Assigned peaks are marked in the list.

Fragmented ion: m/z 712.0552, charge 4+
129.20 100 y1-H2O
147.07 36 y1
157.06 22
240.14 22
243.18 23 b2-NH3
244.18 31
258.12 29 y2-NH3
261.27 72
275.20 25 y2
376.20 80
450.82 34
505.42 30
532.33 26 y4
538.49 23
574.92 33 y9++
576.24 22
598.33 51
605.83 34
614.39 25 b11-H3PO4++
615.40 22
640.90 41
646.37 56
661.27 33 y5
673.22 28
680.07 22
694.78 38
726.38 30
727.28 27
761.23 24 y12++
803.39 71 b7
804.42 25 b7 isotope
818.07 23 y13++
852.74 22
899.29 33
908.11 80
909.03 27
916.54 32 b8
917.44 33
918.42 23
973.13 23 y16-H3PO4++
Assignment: MKDDLEAIQS[Phospho]NNEEDDEKEQEQK (very strong)
Modified residues: phosphorylation on S10
Chemical formula: C110H178N31O53PS
Intensity explained: 37%
Protein match: Ubiquitin carboxyl-terminal hydrolase 1 (UBP1, P25037)
Position in protein: 746-768
Protein's organism: Saccharomyces cerevisiae
Measured neutral mass: 2844.192 Da

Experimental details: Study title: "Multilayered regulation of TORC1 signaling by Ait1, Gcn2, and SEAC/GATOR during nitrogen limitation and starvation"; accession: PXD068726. Sample species: Saccharomyces cerevisiae. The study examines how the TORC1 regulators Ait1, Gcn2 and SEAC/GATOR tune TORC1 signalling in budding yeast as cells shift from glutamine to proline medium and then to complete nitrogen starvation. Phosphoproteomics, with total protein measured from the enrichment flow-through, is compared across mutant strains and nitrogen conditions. Proteins reduced/alkylated (TCEP, iodoacetamide), digested with LysC then trypsin, C18 desalted, phosphopeptides enriched with Ti(IV)-IMAC (flow-through kept for total protein); label-free LC-MS/MS on Orbitrap Fusion Lumos. Digestion: trypsin. Source instrument: Orbitrap Fusion Lumos. MS2 resolution: low (0.5 m/z tolerance).